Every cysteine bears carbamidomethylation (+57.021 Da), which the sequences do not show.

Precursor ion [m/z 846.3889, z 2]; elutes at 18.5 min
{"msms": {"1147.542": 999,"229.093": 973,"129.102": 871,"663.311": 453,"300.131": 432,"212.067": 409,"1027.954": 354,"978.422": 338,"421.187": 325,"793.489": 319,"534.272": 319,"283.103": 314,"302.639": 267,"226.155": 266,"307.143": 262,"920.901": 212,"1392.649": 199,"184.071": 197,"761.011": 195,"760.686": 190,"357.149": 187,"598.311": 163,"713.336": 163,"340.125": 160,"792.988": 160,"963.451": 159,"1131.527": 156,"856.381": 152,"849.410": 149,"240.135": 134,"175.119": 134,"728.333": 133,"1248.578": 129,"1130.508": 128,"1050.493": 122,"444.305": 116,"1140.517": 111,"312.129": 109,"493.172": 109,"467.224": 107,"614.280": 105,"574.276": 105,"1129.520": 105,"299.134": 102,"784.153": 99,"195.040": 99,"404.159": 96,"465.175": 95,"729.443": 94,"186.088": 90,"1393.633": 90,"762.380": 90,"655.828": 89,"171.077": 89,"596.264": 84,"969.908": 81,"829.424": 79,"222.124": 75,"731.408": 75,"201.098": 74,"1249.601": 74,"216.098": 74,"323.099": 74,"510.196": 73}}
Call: NNAGSTPSNSVELNCK
Probability correct: 99%
Modified residues: only the fixed ones
Elemental formula: C66H110N22O28S
Error: +3.1 ppm
Share of listed intensity explained: 58%
Backbone bonds with an ion: 13 of 15
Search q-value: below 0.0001
Source protein: Titin (A0A068Y1G3)
Protein positions: 598-613
Species: Echinococcus multilocularis
Order not fixed by the main ion series: C15-K16
Peak labels: 129.10 -> y1-H2O+, 186.09 -> internal-NA, 201.10 -> a2+, 212.07 -> b2-NH3+, 216.10 -> internal-AGS, 229.09 -> b2+, 283.10 -> b3-NH3+, 299.13 -> internal-PSN, 300.13 -> b3+, 307.14 -> y2+, 340.13 -> b4-NH3+, 357.15 -> b4+, 404.16 -> y3-NH3+, 421.19 -> y3+, 534.27 -> y4+, 574.28 -> y10++, 614.28 -> internal-PSNSVE, 663.31 -> y5+, 762.38 -> y6+, 849.41 -> y7+, 963.45 -> y8+, 1050.49 -> y9+, 1129.52 -> y10-H2O+, 1130.51 -> y10-NH3+, 1147.54 -> y10+, 1248.58 -> y11+, 1392.65 -> y13+

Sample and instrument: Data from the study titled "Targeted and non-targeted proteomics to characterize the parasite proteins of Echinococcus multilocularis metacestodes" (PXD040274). This one is from Echinococcus multilocularis. Conditions of this sample: material: metacestode vesicle tissue; method: nanoLC C18, Q Exactive, data-dependent label-free. The digestion used trypsin. Peptide fragmentation: HCD.